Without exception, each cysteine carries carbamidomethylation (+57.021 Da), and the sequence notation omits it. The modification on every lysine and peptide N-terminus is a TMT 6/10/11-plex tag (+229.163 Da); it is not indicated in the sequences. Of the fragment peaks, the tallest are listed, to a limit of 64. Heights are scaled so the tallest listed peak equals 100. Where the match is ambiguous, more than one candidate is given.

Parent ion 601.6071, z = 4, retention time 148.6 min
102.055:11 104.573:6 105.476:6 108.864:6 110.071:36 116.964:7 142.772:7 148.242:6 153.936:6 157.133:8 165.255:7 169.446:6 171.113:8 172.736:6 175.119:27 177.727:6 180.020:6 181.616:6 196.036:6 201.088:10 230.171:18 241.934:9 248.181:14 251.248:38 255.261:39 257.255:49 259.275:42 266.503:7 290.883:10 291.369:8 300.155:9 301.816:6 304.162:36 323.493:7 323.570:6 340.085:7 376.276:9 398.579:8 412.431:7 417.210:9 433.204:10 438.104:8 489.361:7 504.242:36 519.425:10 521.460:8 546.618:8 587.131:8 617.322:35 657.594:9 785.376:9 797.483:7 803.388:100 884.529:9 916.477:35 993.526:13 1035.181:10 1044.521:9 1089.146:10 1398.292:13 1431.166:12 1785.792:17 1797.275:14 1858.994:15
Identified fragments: 102.055 E immonium | 175.119 y1 | 230.171 intact tag | 300.155 int LGE | 304.162 y2 | 433.204 y3 | 504.242 y4 | 617.322 y5 | 785.376 y7-H2O | 803.388 y7 | 916.477 y8
Interpretation: KKDVESLLGEIAEER
Certainty: secure, 99%
Lower-ranked matches: none
Precursor error: +0.2 ppm | Matched intensity: 35% | Bonds covered: 7 of 14 | Protein: U5 small nuclear ribonucleoprotein 200 kDa helicase (MGAL_10B073814, A0A8B6CVL6) | Residues: 154-168 | Taxon: Mytilus galloprovincialis

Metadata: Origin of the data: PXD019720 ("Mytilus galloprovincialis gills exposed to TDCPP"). The sample was prepared from Mytilus galloprovincialis. Sample conditions: run type: fraction series; material: gills; mixed conditions: control, solvent control (acetone) and TDCPP 10 µg/L at 7 and 28 days; extract: high pH reversed-phase peptide fraction; fraction: fraction 5. Protein digestion was performed with trypsin. Mass spectrometer: LTQ Orbitrap Elite.